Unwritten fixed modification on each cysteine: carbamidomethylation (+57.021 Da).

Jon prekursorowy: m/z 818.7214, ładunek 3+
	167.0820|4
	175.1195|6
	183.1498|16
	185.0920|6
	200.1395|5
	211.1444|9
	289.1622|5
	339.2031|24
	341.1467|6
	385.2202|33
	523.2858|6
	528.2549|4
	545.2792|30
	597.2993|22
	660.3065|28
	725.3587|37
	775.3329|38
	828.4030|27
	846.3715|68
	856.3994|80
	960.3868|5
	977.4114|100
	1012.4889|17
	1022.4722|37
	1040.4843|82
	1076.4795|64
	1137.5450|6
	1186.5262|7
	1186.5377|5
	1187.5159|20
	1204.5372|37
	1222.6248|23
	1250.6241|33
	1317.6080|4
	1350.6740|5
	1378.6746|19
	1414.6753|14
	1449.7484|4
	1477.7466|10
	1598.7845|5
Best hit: RLDPDQMPSPIQVMADDQQNR
ID confidence: 99%
Also possible: nothing close
Modified residues: none
Elemental formula: C100H164N32O36S2
Theoretical neutral mass: 2453.1427 Da
Intensity explained: 98%
Cleavages seen: 15 of 20
Annotated peaks:
167.0820	internal PS-H2O
175.1195	y(1)
183.1498	internal PI-CO
185.0920	internal PS
211.1444	internal PI
289.1622	y(2)
339.2031	internal PIQ
341.1467	internal PDQ
385.2202	b(3)
523.2858	internal PSPIQ
528.2549	y(4)-NH3
545.2792	y(4)
597.2993	b(5)
660.3065	y(5)
725.3587	b(6)
775.3329	y(6)
828.4030	a(7)
846.3715	y(7)
856.3994	b(7)
960.3868	y(8)-NH3
977.4114	y(8)
1012.4889	a(9)
1022.4722	b(9)-H2O
1040.4843	b(9)
1076.4795	y(9)
1137.5450	b(10)
1186.5262	y(10)-H2O
1187.5159	y(10)-NH3
1204.5372	y(10)
1222.6248	a(11)
1250.6241	b(11)
1378.6746	b(12)
1414.6753	y(12)
1449.7484	a(13)
1477.7466	b(13)

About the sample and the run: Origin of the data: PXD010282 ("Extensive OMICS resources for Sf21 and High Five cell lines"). Species in the dataset: Spodoptera frugiperda and Trichoplusia ni. The proteins had been digested by trypsin. Peaks come from MaxQuant's processed lists, in which most multiply charged fragments are given as 1+.